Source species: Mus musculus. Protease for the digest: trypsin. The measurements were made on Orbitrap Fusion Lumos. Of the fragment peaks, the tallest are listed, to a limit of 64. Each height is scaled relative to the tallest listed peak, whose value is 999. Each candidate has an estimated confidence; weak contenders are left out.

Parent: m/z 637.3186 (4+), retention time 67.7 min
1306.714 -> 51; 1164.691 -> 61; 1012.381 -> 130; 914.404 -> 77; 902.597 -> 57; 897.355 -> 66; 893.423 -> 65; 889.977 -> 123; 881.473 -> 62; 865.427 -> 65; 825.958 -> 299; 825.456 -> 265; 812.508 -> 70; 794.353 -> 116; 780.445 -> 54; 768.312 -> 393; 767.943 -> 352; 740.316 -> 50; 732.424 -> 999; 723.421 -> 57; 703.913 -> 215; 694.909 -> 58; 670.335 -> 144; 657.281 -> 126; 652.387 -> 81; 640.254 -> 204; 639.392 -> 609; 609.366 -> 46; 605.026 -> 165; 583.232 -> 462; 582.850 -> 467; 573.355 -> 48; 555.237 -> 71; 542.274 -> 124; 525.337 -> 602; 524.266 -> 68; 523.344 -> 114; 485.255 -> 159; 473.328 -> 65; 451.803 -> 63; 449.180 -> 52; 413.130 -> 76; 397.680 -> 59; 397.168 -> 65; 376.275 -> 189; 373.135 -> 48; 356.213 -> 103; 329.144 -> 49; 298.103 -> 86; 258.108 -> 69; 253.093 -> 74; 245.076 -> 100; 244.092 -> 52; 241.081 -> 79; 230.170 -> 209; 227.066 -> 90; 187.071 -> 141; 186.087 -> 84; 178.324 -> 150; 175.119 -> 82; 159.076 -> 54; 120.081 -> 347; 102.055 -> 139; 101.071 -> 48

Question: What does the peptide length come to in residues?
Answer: It contains 19 residues.

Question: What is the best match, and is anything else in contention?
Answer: [TMT6plex]-S[Phospho]GEGQEDAGELDFSGLLK[TMT6plex]R 99%

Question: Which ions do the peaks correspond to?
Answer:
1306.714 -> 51 ?; 1164.691 -> 61 y8; 1012.381 -> 130 b7; 914.404 -> 77 b7-H3PO4; 902.597 -> 57 y6; 897.355 -> 66 b6; 893.423 -> 65 ?; 889.977 -> 123 y14++; 881.473 -> 62 ?; 865.427 -> 65 ?; 825.958 -> 299 y13++ isotope; 825.456 -> 265 y13++; 812.508 -> 70 ?; 794.353 -> 116 ?; 780.445 -> 54 ?; 768.312 -> 393 b5; 767.943 -> 352 y12++; 740.316 -> 50 a5; 732.424 -> 999 y11++; 723.421 -> 57 y11-H2O++; 703.913 -> 215 y10++; 694.909 -> 58 y10-H2O++; 670.335 -> 144 b5-H3PO4; 657.281 -> 126 ?; 652.387 -> 81 ?; 640.254 -> 204 b4; 639.392 -> 609 y9++; 609.366 -> 46 ?; 605.026 -> 165 ?; 583.232 -> 462 b3; 582.850 -> 467 y8++; 573.355 -> 48 ?; 555.237 -> 71 a3; 542.274 -> 124 b4-H3PO4; 525.337 -> 602 y7++; 524.266 -> 68 ?; 523.344 -> 114 ?; 485.255 -> 159 b3-H3PO4; 473.328 -> 65 ?; 451.803 -> 63 y6++; 449.180 -> 52 ?; 413.130 -> 76 ?; 397.680 -> 59 ?; 397.168 -> 65 b1; 376.275 -> 189 ?; 373.135 -> 48 int QED; 356.213 -> 103 b2-H3PO4; 329.144 -> 49 ?; 298.103 -> 86 ?; 258.108 -> 69 int QE; 253.093 -> 74 ?; 245.076 -> 100 int ED; 244.092 -> 52 int GEG; 241.081 -> 79 ?; 230.170 -> 209 tag ion; 227.066 -> 90 int ED-H2O; 187.071 -> 141 int GE; 186.087 -> 84 int GQ; 178.324 -> 150 ?; 175.119 -> 82 y1; 159.076 -> 54 int GE-CO; 120.081 -> 347 immonium F; 102.055 -> 139 immonium E; 101.071 -> 48 immonium Q